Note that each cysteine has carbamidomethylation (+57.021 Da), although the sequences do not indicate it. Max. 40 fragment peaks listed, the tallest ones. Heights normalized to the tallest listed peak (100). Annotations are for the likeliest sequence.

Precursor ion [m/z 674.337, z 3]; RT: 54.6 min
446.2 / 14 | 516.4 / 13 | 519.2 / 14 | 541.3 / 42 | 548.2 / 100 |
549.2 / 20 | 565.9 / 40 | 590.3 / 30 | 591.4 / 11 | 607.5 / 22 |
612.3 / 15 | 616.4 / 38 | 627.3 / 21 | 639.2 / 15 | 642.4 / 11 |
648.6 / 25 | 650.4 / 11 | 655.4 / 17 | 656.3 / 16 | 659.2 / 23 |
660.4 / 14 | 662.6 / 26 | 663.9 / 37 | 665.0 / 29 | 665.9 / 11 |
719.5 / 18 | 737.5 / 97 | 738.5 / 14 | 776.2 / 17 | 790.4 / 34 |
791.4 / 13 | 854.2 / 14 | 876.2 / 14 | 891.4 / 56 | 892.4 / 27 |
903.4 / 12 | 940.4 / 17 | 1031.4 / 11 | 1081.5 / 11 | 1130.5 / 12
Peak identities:
* 548.2 = y4
* 790.4 = y6 +LE
* 891.4 = y7 +T
* 446.2 = y7^2
* 854.2 = y14^2
* 590.3 = b5
* 903.4 = b8 +PSE
* 1031.4 = b9 +Q
* 516.4 = b9^2
* 1130.5 = b10 +V
* 565.9 = b10^2
* 616.4 = b11^2 +T
* 737.5 = b13^2 +LE
* 607.5 = b11-H2O^2
* 663.9 = b12-H2O^2
* 549.2 = y4 isotope
* 591.4 = b5 isotope
* 791.4 = y6 isotope
* 892.4 = y7 isotope
Best match: ADQFKPSEQVTLEPFER
Certainty: 90%
Matched intensity: 61%
Bond coverage: 7 of 16
Neutral mass: 2019.989 Da

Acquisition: Proteins were digested with trypsin. How were the ions fragmented? By CID. The fragment scans are low resolution (about ±0.5 m/z).